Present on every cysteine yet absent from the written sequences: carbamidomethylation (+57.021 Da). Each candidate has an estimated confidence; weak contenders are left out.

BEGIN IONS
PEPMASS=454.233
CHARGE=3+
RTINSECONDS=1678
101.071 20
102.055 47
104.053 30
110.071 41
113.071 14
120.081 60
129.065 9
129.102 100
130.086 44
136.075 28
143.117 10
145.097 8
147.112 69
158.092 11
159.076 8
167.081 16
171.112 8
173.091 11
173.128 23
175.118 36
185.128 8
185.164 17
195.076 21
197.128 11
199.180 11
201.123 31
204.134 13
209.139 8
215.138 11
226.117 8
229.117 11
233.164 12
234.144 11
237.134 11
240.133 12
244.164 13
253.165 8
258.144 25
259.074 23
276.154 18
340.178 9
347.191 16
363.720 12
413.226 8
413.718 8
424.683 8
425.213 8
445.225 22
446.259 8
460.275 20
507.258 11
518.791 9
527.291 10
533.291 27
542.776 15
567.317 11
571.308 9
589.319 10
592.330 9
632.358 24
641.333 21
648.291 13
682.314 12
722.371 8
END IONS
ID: LRQENMELAEK
Estimated confidence: firm
PTMs: none
Chemical formula: C56H97N17O20S
Theoretical neutral mass: 1359.6816 Da
Explained intensity: 38%
Cleavages seen: 7 of 10
Protein's organism: Sparus aurata
Neutral mass: 1359.677 Da
Order taken from the database: L1-E4
Fragment matches: {"Imm-Q": 101.071, "Imm-E": 102.055, "Imm-M": 104.053, "y1-H2O": 129.102, "y1-NH3": 130.086, "y1": 147.112, "b2-NH3": 253.165, "y2-H2O": 258.144, "y2": 276.154, "y3": 347.191, "y4": 460.275, "b4": 527.291, "y5-H2O": 571.308, "y5": 589.319, "b5": 641.333}

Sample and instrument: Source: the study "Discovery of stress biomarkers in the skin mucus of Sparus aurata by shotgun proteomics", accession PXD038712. Taxonomy: Sparus aurata. Conditions of this sample: material: skin mucus; treatment: hypoxia. For digestion, trypsin was used. Note that the instrument was Q Exactive.